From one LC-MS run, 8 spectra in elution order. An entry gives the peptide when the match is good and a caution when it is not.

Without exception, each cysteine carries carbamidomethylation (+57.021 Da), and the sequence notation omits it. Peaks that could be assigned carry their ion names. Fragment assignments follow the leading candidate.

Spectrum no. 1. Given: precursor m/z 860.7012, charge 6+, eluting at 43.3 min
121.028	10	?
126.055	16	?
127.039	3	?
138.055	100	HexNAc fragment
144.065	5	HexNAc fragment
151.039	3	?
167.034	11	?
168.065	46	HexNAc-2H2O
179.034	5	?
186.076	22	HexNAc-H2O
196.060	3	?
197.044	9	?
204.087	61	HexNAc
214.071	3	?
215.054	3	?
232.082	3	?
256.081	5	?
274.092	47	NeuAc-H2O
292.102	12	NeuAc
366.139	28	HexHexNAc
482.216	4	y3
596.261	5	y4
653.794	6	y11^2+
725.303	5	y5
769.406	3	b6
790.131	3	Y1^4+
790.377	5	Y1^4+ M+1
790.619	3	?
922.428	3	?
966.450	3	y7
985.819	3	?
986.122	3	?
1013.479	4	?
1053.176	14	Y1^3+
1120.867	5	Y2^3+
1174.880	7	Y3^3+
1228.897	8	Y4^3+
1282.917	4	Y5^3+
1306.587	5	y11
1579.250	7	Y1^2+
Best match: SRYPHKPEINSTTHPGADLQENFCR with an N-glycan of composition HexNAc4Hex5NeuAc2 (+2204.772 Da); the site is not settled, 0.90

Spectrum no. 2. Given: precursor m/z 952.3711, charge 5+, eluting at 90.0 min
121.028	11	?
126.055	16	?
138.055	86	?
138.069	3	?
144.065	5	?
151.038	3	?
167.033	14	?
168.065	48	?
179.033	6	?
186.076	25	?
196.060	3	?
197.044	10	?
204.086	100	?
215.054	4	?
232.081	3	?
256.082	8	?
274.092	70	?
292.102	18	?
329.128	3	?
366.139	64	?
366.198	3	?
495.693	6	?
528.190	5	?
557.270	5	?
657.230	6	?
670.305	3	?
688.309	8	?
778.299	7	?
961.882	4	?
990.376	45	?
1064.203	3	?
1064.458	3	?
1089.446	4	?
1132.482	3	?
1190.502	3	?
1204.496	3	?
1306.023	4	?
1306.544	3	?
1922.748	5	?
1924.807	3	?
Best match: no reliable match

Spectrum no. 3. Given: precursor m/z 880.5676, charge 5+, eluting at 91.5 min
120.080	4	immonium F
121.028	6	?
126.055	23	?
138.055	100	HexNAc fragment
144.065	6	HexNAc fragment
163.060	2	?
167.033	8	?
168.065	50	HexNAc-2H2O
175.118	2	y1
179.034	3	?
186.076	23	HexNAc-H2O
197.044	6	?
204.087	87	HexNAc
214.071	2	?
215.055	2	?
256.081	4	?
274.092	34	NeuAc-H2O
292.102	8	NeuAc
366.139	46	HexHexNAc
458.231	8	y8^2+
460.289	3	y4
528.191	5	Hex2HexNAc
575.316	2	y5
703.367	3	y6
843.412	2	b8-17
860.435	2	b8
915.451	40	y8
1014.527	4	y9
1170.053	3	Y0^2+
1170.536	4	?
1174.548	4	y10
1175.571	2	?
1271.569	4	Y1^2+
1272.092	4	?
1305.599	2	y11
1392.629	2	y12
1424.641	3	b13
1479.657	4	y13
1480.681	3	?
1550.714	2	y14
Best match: GLTFQQNASSMCVPDQDTAIR carrying about 2060 Da of N-glycan of unsettled composition, 0.90

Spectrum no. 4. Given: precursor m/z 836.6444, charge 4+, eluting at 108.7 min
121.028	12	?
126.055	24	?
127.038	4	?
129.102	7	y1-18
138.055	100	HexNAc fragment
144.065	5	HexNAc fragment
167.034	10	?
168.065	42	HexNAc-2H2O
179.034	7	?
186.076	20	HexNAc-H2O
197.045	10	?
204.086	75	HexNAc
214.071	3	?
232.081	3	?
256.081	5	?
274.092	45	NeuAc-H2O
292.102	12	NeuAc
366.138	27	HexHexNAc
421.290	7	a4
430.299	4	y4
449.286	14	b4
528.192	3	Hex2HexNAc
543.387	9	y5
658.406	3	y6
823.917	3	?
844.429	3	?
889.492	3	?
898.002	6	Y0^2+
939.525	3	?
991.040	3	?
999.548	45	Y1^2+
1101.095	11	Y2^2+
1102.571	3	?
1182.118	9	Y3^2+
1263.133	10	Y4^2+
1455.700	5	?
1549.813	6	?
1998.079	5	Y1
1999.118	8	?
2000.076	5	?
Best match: VVLHPN[Glycan:HexNAc3Hex4NeuAc1]YSQVDIGLIK, 0.90
Modified residues: an N-glycan of composition HexNAc3Hex4NeuAc1 on N6; Chemical formula: C142H231N25O66; Calculated monoisotopic mass: 3342.5488 Da; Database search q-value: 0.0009; Protein: Haptoglobin (HP, P00738)

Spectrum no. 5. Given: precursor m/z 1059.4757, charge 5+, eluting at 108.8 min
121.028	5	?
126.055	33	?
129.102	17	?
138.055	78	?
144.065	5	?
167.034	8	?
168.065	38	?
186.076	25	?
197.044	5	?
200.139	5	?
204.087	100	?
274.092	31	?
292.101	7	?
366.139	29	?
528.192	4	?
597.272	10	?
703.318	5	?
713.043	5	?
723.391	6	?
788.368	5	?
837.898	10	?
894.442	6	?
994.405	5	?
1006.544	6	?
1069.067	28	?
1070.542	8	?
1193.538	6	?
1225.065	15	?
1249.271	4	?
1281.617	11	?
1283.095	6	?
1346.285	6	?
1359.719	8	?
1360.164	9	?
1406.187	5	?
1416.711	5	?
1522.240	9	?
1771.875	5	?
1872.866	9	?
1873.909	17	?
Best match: no peptide assigned

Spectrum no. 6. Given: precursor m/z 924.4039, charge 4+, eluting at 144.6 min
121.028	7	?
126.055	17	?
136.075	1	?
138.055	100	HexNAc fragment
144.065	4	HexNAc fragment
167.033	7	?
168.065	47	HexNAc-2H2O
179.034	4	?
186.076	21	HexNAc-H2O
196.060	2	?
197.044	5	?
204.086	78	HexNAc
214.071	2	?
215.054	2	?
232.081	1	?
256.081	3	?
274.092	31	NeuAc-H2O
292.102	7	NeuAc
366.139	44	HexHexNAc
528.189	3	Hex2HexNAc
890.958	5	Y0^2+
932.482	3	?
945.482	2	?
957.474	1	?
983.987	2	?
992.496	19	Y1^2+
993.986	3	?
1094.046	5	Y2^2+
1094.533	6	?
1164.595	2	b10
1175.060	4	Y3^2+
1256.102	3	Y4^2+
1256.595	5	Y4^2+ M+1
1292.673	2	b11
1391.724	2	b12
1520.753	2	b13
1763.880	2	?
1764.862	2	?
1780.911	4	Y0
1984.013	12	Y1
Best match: DLQSLEDILHQVEN[Glycan:HexNAc4Hex5NeuAc1]K, 0.90
Modified residues: an N-glycan of composition HexNAc4Hex5NeuAc1 on N14; Chemical formula: C149H244N26O81; Calculated monoisotopic mass: 3693.5773 Da; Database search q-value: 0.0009; Protein: Fibrinogen gamma chain (FGG, P02679)

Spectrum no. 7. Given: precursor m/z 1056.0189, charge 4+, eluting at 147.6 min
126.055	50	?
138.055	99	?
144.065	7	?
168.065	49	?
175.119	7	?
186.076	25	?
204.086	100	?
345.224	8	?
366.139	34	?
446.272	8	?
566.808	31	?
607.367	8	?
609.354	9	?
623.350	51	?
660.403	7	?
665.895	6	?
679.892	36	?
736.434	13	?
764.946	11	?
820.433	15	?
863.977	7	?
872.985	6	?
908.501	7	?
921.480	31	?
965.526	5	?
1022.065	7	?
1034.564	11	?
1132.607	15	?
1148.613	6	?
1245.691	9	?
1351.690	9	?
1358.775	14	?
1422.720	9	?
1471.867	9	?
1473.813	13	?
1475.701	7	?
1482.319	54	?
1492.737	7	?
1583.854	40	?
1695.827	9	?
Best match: no peptide assigned

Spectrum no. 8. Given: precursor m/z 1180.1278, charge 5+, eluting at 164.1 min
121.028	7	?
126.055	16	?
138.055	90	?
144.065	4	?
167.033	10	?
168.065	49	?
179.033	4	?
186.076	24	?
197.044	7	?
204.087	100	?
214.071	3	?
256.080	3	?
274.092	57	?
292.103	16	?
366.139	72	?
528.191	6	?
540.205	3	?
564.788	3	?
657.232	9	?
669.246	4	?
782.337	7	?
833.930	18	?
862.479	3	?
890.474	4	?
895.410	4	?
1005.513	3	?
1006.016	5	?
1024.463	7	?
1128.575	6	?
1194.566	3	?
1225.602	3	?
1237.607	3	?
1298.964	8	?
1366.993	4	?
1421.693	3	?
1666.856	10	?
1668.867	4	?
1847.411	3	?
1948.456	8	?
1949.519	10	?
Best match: not identified

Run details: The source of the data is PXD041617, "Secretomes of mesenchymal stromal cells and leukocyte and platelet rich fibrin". The analysed material came from Homo sapiens. Sample conditions: material: L-PRF conditioned medium; extract: conditioned medium, 3 kDa ultrafiltration. The proteins had been digested by trypsin. The instrument in this experiment was LTQ Orbitrap Elite; ions were fragmented by HCD.